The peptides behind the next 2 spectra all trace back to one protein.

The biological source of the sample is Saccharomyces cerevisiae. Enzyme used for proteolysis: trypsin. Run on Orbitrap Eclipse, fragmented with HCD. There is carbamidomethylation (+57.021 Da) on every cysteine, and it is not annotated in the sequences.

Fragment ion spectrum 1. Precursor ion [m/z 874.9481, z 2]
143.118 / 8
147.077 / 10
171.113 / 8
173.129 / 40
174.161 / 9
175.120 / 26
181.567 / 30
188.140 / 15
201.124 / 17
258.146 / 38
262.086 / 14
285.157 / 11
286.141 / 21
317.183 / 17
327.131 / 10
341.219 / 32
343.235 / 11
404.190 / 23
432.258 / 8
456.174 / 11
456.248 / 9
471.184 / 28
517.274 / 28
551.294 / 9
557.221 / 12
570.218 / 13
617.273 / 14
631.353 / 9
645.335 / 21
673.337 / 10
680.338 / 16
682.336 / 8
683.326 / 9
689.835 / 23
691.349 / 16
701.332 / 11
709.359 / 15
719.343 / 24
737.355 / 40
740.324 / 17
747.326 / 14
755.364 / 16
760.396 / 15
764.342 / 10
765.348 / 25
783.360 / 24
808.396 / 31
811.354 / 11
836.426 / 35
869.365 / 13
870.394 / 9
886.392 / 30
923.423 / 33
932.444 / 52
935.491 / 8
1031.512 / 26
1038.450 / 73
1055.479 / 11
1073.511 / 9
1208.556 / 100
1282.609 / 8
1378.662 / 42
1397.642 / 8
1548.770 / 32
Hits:
#1 TVGLK[+42.0106]K[+42.0106]DDYQLNDR | 0.90
Fragment annotation:
m/z 1208.56: y9
m/z 1038.45: y8
m/z 1378.66: y10
m/z 173.13: a2
m/z 258.15: b3
m/z 923.42: y7
m/z 1548.77: y12
m/z 341.22: int. GLK[+42.0106]
m/z 808.40: y6
m/z 517.27: y4
m/z 175.12: y1
m/z 689.84: y10++
m/z 404.19: y3
m/z 645.34: y5
m/z 201.12: b2
m/z 456.25: int. K[+42.0106]K[+42.0106]D
m/z 143.12: Imm-K(ac)

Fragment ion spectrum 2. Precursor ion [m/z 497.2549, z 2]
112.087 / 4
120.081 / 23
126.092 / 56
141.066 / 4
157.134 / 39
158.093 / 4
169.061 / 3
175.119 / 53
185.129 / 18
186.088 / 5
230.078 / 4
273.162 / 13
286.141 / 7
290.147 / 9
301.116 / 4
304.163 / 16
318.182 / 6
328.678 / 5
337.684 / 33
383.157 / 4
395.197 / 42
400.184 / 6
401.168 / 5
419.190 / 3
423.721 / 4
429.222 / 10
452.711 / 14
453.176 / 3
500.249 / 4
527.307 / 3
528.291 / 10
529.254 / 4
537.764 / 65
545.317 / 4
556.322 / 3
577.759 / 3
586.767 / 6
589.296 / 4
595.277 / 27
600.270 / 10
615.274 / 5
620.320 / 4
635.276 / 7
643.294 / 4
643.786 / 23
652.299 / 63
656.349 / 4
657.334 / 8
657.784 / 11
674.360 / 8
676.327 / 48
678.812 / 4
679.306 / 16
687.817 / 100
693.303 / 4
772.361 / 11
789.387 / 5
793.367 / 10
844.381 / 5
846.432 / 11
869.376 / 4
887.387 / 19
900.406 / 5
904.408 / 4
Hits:
#1 FK[+42.0106]SK[+42.0106]DER | 0.90
Fragment annotation:
m/z 126.09: Imm-K(ac)-NH3
m/z 175.12: y1
m/z 676.33: y5
m/z 120.08: Imm-F
m/z 304.16: y2
m/z 846.43: y6
m/z 318.18: b2
m/z 589.30: y4
m/z 158.09: y1-NH3
m/z 112.09: Imm-R-NH3
m/z 423.72: y6++
m/z 419.19: y3

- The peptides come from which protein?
  Structural maintenance of chromosomes protein 3 (SMC3, P47037).

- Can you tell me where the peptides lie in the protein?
  TVGLKKDDYQLNDR (108-121), FKSKDER (393-399).

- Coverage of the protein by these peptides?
  2% coverage, from 21 of 1230 residues.